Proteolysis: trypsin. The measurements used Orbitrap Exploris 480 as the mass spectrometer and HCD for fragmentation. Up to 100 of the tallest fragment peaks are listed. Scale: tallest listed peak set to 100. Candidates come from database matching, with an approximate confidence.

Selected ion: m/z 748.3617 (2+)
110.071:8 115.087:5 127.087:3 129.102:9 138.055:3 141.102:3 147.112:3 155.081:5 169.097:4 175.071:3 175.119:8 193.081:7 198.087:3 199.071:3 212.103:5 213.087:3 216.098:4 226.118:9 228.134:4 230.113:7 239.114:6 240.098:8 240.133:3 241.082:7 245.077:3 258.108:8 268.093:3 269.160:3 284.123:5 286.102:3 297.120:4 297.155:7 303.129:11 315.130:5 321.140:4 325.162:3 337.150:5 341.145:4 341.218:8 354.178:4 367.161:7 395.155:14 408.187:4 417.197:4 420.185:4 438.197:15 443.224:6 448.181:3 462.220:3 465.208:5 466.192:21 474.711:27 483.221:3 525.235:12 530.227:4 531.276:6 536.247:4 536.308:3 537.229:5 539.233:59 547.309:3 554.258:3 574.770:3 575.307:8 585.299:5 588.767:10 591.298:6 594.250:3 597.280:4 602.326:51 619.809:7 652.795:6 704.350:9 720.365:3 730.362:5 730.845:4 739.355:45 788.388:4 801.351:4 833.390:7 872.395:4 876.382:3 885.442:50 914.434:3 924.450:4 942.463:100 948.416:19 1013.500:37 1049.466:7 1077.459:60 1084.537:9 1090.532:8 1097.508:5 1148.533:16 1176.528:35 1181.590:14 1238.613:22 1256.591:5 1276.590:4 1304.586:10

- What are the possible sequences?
  QEGPAAGPGEPGTTAR - 0.99

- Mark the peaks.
  int GP-CO at 127.087; int PA-CO at 141.102; int GP at 155.081; int PA at 169.097; y1 at 175.119; int GPG at 212.103; int GPA at 226.118; a2 at 230.113; b2-H2O at 240.098; int PAA at 240.133; b2-NH3 at 241.082; b2 at 258.108; int EGP at 284.123; b3-H2O at 297.120; int GPAA at 297.155; b3 at 315.130; int GPGE at 341.145; b4-NH3 at 395.155; int PGEPG at 438.197; y9 2+ at 443.224; b5-H2O at 465.208; b5-NH3 at 466.192; b5 at 483.221; b6-H2O at 536.247; b6-NH3 at 537.229; b6 at 554.258; y6-NH3 at 585.299; y13 2+ at 591.298; b7-NH3 at 594.250; y6 at 602.326; y14 2+ at 619.809; prec-H2O 2+ at 739.355; y8 at 788.388; b10-H2O at 876.382; y9 at 885.442; y10-H2O at 924.450; y10 at 942.463; y11 at 1013.500; y12 at 1084.537; y13 at 1181.590; y14 at 1238.613; b15-NH3 at 1304.586